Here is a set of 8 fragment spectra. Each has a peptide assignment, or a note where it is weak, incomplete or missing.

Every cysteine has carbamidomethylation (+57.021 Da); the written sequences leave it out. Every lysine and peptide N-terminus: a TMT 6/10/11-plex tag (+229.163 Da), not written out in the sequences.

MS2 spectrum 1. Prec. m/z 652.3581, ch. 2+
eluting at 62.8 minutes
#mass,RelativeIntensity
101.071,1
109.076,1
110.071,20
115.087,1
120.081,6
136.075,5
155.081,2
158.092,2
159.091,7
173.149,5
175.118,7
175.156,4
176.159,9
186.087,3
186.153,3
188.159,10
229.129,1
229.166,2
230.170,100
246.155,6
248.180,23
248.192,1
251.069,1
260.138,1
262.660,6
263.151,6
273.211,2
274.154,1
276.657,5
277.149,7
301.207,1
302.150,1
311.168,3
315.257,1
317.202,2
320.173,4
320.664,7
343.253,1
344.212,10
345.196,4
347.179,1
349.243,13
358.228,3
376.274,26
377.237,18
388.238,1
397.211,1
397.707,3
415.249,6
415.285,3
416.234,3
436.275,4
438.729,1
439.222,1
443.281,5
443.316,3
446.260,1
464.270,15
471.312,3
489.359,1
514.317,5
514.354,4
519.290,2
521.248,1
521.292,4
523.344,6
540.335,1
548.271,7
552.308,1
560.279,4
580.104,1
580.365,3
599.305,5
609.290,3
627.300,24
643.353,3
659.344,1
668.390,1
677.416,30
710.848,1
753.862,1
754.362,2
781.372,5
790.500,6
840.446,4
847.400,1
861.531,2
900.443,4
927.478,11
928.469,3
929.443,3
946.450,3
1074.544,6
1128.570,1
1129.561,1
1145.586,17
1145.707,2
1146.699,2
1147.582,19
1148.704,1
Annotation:
376.274 y1
523.344 y2
580.365 y3
677.416 y4
840.446 y5
927.478 y6
377.237 b1
464.270 b2
627.300 b3
781.372 b5
446.260 b2-H2O
609.290 b3-H2O
349.243 a1
436.275 a2
599.305 a3
643.353 precursor-H2O 2+
302.150 internal-PGF
120.081 immonium F
230.170 tag ion
Candidates, best first:
* FSM(+31.99)PGFK, probability 0.90
Intensity explained: 46%; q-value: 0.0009; From protein: AHNAK nucleoprotein (Ahnak, E9Q616); Observed mass: 1302.702 Da; Order taken from the database: none

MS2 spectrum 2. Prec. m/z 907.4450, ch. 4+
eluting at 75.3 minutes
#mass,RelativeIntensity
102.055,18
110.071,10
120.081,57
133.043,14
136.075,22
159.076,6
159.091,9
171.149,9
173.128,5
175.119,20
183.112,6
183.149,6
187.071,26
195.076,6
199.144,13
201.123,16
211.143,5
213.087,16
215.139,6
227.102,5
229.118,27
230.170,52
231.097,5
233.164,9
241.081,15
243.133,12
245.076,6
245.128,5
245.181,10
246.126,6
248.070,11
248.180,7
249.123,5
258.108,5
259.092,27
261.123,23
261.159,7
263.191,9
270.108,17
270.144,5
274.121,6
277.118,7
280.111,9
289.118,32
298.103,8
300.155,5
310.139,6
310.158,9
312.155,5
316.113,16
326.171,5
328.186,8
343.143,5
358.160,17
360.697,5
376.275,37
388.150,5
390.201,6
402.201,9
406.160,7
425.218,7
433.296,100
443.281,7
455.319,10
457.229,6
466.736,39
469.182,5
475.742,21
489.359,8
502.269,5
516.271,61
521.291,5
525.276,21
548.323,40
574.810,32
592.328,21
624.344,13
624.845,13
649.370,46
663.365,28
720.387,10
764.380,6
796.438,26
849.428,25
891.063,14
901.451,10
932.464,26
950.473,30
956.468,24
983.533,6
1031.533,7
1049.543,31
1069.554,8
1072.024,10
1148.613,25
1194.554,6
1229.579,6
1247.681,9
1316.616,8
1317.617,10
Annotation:
376.275 y1
433.296 y2
548.323 y3
649.370 y4
796.438 y5
956.468 y6
1069.554 y7
1229.579 y8
1316.616 y9
521.291 b3
592.328 b4
663.365 b5
720.387 b6
849.428 b7
950.473 b8
1049.543 b9
1148.613 b10
1247.681 b11
932.464 b8-H2O
1031.533 b9-H2O
258.108 internal-AGE
298.103 internal-EGE-H2O
300.155 internal-LEG
316.113 internal-EGE
328.186 internal-VVE
358.160 internal-VEE
388.150 internal-EEF-H2O
390.201 internal-EFL
406.160 internal-EEF
457.229 internal-VVEE
102.055 immonium E
120.081 immonium F
133.043 immonium C(cam)
230.170 tag ion
1317.617 y9 isotope
Candidates, best first:
* SFGAAGETVVVEEFLEGEEVSCLCFTDGK with an M+2 precursor, probability 0.99
Intensity explained: 49%; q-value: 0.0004; From protein: Trifunctional purine biosynthetic protein adenosine-3 (Gart, Q64737); Location: 179-207; Observed mass: 3625.751 Da (M+2 peak); Order taken from the database: S1-G3, E12-V20

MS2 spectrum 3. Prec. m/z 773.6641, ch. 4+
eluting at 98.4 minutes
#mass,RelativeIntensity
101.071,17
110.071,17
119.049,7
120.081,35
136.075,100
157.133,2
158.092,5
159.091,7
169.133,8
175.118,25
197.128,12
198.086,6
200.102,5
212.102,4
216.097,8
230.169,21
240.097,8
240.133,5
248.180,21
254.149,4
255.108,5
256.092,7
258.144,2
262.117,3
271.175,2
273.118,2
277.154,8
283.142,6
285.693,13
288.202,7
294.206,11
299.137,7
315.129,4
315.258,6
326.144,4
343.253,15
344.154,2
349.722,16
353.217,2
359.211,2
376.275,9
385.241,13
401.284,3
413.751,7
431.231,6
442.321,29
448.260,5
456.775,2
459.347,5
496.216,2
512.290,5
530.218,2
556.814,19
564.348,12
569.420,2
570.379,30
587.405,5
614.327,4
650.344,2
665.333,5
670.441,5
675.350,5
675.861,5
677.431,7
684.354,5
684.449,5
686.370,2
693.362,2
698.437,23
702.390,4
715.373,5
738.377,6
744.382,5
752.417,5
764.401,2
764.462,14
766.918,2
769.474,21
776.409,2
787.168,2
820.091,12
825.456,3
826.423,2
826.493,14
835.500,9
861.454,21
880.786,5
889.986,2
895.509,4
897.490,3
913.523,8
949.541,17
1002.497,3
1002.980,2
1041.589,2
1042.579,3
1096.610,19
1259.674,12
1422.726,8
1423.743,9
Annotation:
175.118 y1
288.202 y2
401.284 y3
564.348 y4
677.431 y5
764.462 y6
835.500 y7
949.541 y8
1096.610 y9
1259.674 y10
1422.726 y11
343.253 b1
442.321 b2
570.379 b3
698.437 b4
769.474 b5
826.493 b6
913.523 b7
1041.589 b8
158.092 y1-NH3
271.175 y2-NH3
895.509 b7-H2O
315.258 a1
670.441 a4
198.086 internal-SQ-H2O
200.102 internal-QA
216.097 internal-SQ
240.133 internal-ASV-H2O
255.108 internal-GSQ-H2O
258.144 internal-ASV
262.117 internal-FN
273.118 internal-GSQ
277.154 internal-LY
315.129 internal-QAD
344.154 internal-QAGS
496.216 internal-YFNA
101.071 immonium Q
120.081 immonium F
136.075 immonium Y
230.169 tag ion
Candidates, best first:
* LVQQAGSQADASVALYYFNASLYLLR with an M+1 precursor, probability 0.99
Intensity explained: 58%; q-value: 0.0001; From protein: Myb-binding protein 1A (Mybbp1a, Q7TPV4); Location: 907-932; Observed mass: 3090.627 Da (M+1 peak); Order taken from the database: A9-L15

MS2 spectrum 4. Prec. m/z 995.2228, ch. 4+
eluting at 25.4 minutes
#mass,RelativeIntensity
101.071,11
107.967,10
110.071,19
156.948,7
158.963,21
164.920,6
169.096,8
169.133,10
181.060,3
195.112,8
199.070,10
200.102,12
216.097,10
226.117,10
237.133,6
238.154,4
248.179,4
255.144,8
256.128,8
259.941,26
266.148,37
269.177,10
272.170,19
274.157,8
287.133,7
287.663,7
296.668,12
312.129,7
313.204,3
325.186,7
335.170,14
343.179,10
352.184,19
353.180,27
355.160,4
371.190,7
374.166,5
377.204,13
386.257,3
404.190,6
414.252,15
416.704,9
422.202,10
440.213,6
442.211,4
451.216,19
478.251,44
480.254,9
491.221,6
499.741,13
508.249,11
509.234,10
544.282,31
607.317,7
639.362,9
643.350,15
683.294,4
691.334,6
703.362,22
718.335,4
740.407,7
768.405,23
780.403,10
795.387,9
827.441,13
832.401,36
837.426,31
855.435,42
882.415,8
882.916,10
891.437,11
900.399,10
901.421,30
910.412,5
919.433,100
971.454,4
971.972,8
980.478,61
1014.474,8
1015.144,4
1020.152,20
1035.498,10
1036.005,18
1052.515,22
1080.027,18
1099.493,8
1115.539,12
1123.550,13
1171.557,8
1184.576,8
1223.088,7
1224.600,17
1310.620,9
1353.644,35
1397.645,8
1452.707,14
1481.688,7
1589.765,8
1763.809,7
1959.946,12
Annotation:
272.170 y2
544.282 y5
643.350 y6
780.403 y7
837.426 y8
1052.515 y10
1123.550 y11
1224.600 y12
1353.644 y13
1452.707 y14
1589.765 y15
795.387 y15 2+
882.415 y17 2+
1959.946 y19
980.478 y19 2+
1080.027 y21 2+
1115.539 y22 2+
1223.088 y24 2+
1020.152 y31 3+
377.204 b1
478.251 b2
703.362 b4
832.401 b5
919.433 b6
1184.576 b9
255.144 y2-NH3
1035.498 y10-NH3
971.972 y19-NH3 2+
414.252 b2-CH4SO
639.362 b4-CH4SO
768.405 b5-CH4SO
855.435 b6-CH4SO
901.421 b6-H2O
891.437 a6
169.096 internal-PA
195.112 internal-PP
200.102 internal-QA
216.097 internal-SQ
226.117 internal-PQ
237.133 internal-HV
256.128 internal-PAS
266.148 internal-PPA
287.133 internal-SQA
312.129 internal-SSH
325.186 internal-QPV
353.180 internal-SPPA
355.160 internal-PQE
371.190 internal-PVSS
374.166 internal-SSQA
440.213 internal-PPASS
508.249 internal-PVSSH
607.317 internal-PVSSHV
101.071 immonium Q
110.071 immonium H
882.916 y17 2+ isotope
Candidates, best first:
* M(+15.99)TPQESPPASSSSSQAAQPVSSHVETASQGHVGSQPR with an M+1 precursor, probability 0.50
* M(+15.99)TPQESPPASSSSSQ(+0.98)AAQPVSSHVETASQGHVGSQPR, probability 0.50
From protein: 5'-3' exoribonuclease 1 (Xrn1, P97789); Location: 1659-1695; Observed mass: 3976.862 Da (M+1 peak)

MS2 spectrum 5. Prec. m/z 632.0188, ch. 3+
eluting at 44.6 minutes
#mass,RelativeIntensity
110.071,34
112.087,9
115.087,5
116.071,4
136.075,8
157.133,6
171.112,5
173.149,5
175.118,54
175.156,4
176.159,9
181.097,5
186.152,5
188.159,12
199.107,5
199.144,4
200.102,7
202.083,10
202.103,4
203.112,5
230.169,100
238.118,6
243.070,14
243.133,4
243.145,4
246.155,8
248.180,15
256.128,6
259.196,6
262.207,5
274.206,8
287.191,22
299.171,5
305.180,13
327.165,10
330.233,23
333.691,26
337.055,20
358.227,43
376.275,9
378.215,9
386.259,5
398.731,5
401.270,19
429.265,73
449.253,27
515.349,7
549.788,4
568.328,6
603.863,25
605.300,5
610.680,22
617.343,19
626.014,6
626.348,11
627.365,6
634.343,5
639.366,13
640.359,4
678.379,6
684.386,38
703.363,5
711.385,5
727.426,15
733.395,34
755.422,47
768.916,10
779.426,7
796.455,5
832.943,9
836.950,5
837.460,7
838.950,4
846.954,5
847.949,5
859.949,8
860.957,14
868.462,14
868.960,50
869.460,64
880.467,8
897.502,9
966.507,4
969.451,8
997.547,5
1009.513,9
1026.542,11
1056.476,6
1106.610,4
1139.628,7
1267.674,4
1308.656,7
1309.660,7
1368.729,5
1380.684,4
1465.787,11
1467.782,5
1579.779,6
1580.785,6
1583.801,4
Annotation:
175.118 y1
796.455 y4
398.731 y4 2+
897.502 y5
449.253 y5 2+
1026.542 y6
1139.628 y7
1267.674 y9
634.343 y9 2+
1368.729 y10
1465.787 y11
733.395 y11 2+
768.916 y12 2+
287.191 b1
358.227 b2
429.265 b3
627.365 b5
684.386 b6
755.422 b7
997.547 b9
515.349 y2-NH3
678.379 y3-NH3
779.426 y4-NH3
880.467 y5-NH3
1009.513 y6-NH3
259.196 a1
330.233 a2
401.270 a3
727.426 a7
626.014 precursor-H2O 3+
626.348 precursor-NH3 3+
171.112 internal-PT-CO
181.097 internal-PT-H2O
199.107 internal-PT
238.118 internal-PTG-H2O
243.133 internal-IE
256.128 internal-PTG
327.165 internal-APTG
112.087 immonium R-NH3
230.169 tag ion
Candidates, best first:
* GAAPTGAIETTM(+31.99)KR, probability 0.90
Intensity explained: 53%; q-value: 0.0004; From protein: T-cell-specific guanine nucleotide triphosphate-binding protein 1 (Tgtp1, Q62293); Location: 85-98; Observed mass: 1893.035 Da; Order taken from the database: T11-K13

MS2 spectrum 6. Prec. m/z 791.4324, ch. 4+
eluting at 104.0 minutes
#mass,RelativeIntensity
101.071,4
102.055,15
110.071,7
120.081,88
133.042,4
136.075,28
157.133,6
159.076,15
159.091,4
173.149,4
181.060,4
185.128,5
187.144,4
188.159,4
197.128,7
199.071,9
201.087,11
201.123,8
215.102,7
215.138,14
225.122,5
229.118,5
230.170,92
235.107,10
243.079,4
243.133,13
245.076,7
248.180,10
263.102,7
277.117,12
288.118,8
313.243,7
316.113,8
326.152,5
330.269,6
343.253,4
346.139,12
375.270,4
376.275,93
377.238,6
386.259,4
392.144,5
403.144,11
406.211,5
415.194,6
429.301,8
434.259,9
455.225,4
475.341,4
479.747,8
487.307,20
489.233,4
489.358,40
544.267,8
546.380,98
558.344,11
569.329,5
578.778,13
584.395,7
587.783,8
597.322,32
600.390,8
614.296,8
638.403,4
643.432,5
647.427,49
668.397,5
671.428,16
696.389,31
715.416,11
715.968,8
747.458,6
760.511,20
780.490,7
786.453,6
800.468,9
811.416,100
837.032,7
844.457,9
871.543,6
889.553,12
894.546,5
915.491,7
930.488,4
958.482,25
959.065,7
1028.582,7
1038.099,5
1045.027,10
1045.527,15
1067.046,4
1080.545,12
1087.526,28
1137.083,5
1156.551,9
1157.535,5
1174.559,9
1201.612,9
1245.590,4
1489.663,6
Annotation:
376.275 y1
489.358 y2
546.380 y3
647.427 y4
760.511 y5
889.553 y6
715.968 y9 2+
780.490 y10 2+
837.032 y11 2+
894.546 y12 2+
959.065 y13 2+
1038.099 y15 2+
377.238 b1
434.259 b2
597.322 b3
696.389 b4
811.416 b5
958.482 b6
1087.526 b7
1174.559 b8
1245.590 b9
1489.663 b11
1045.027 b14 2+
1080.545 b15 2+
1137.083 b16 2+
1201.612 b17 2+
871.543 y6-H2O
1156.551 b8-H2O
569.329 a3
668.397 a4
930.488 a6
157.133 internal-AL-CO
159.076 internal-SA
185.128 internal-AL
187.144 internal-LT-CO
197.128 internal-LT-H2O
201.087 internal-AE
201.123 internal-DL-CO
215.102 internal-VD
215.138 internal-LT
225.122 internal-LE-H2O
229.118 internal-DL
235.107 internal-DF-CO
243.133 internal-LE
245.076 internal-ED
263.102 internal-DF
277.117 internal-FE
288.118 internal-ESA
316.113 internal-AED
392.144 internal-DFE
403.144 internal-SAED
429.301 internal-KA
487.307 internal-EK
558.344 internal-EKA
600.390 internal-LEK
671.428 internal-LEKA
715.416 internal-DLEK
102.055 immonium E
120.081 immonium F
136.075 immonium Y
230.170 tag ion
1045.527 b14 2+ isotope
Candidates, best first:
* FGYVDFESAEDLEKALELTGLK with an M+1 precursor, probability 0.99
Intensity explained: 83%; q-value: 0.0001; From protein: Nucleolin (Ncl, P09405); Location: 351-372; Observed mass: 3161.700 Da (M+1 peak); Order taken from the database: none

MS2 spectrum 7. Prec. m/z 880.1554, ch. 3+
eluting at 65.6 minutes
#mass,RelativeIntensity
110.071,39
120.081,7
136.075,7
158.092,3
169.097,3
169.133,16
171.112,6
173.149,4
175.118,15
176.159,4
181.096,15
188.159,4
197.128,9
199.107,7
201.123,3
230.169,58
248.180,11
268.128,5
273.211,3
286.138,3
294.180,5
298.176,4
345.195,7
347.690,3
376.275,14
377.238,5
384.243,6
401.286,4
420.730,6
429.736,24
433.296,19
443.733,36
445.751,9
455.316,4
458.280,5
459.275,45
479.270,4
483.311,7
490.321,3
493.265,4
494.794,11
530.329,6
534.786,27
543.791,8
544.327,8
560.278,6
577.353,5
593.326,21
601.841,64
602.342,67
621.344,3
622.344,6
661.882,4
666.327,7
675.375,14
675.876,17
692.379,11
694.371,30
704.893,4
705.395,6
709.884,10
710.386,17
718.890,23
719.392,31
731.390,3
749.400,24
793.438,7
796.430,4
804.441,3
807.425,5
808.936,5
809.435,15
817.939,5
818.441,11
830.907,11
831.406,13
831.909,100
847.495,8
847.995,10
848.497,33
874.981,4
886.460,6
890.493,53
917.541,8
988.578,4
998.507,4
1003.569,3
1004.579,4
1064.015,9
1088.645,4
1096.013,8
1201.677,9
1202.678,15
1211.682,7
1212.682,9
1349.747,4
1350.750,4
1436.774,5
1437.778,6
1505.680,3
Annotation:
376.275 y1
433.296 y2
593.326 y3
694.371 y4
347.690 y4 2+
793.438 y5
890.493 y6
445.751 y6 2+
1003.569 y7
1201.677 y9
917.541 b4
459.275 b4 2+
988.578 b5
494.794 b5 2+
544.327 b6 2+
1202.678 b7
601.841 b7 2+
1349.747 b8
675.375 b8 2+
1436.774 b9
718.890 b9 2+
817.939 b11 2+
709.884 b9-H2O 2+
808.936 b11-H2O 2+
286.138 internal-DAV
298.176 internal-PVT
120.081 immonium F
230.169 tag ion
602.342 b7 2+ isotope
675.876 b8 2+ isotope
710.386 b9-H2O 2+ isotope
719.392 b9 2+ isotope
809.435 b11-H2O 2+ isotope
818.441 b11 2+ isotope
1004.579 y7 isotope
1350.750 b8 isotope
1437.778 b9 isotope
Candidates, best first:
* TKNDAVDFSPTLPVTCGK with an M+1 precursor, probability 0.99
Intensity explained: 50%; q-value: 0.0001; Observed mass: 2637.444 Da (M+1 peak); Order taken from the database: T1-D4, P10-T11

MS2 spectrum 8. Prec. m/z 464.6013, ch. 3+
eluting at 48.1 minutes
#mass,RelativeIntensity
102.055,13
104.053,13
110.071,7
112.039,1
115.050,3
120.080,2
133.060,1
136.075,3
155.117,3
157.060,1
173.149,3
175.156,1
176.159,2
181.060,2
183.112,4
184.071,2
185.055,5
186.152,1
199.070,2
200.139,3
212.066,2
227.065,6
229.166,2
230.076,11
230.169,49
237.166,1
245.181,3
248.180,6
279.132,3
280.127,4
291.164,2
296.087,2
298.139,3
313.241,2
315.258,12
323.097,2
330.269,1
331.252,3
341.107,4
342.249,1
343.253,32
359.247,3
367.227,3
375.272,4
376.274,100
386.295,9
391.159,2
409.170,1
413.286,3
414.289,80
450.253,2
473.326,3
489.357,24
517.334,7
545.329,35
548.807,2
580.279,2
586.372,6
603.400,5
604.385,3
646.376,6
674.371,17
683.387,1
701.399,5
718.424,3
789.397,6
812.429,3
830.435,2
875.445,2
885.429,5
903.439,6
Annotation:
376.274 y1
489.357 y2
245.181 y2 2+
603.400 y3
718.424 y4
343.253 b1
414.289 b2
545.329 b3
674.371 b4
789.397 b5
903.439 b6
359.247 y1-NH3
586.372 y3-NH3
701.399 y4-NH3
830.435 y5-NH3
885.429 b6-H2O
315.258 a1
386.295 a2
517.334 a3
646.376 a4
875.445 a6
230.076 internal-N(+0.98)N
102.055 immonium E
104.053 immonium M
230.169 tag ion
Candidates, best first:
* LAMEN(+0.98)NIK, probability 0.95
Intensity explained: 79%; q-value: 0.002; From protein: Lipoamide acyltransferase component of branched-chain alpha-keto acid dehydrogenase complex, mitochondrial (Dbt, P53395); Location: 180-187; Observed mass: 1390.782 Da; Order taken from the database: none

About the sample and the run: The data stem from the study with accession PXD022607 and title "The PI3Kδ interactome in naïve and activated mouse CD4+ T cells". Species sampled: Mus musculus. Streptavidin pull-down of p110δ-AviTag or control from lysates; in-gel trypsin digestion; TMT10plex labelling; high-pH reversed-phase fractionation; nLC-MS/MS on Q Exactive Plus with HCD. The sample: material: CD4+ T cell blasts; extract: streptavidin affinity purification; mixed: p110δ-AviTag vs control pull-down, unstimulated vs TCR-stimulated. Proteins were subjected to digestion with trypsin. Acquired on Q Exactive Plus with HCD.